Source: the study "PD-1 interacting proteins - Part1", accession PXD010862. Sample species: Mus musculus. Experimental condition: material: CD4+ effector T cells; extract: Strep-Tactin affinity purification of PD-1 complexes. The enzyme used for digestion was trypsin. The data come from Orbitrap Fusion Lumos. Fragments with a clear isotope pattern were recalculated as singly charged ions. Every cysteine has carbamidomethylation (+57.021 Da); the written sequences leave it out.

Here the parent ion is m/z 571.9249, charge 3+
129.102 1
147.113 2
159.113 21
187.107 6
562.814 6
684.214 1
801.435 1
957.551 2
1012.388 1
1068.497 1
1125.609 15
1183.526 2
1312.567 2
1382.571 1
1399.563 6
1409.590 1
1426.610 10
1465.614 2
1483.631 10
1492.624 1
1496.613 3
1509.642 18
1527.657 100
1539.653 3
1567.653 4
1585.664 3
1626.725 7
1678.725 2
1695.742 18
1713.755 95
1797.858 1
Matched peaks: {"y1 +K": 147.11, "y11": 1183.53, "y12 +E": 1312.57, "y13 +N": 1426.61, "y14 +T": 1527.66, "y15 +V": 1626.73, "b2 +SV": 187.11, "b6": 684.21, "b9 +VTQ": 1012.39, "b12 +EQL": 1382.57, "b14 +GG": 1496.61, "b15 +A": 1567.65, "y1-H2O": 129.10, "y13-NH3": 1409.59, "y14-H2O": 1509.64, "a2": 159.11, "a15": 1539.65, "precursor": 1713.76}
Peptide call: SVTNEDVTQEQLGGAK with a calcium ion in place of two protons (+37.947 Da) (unlocalised)
Confidence: 90%
Other contenders: none close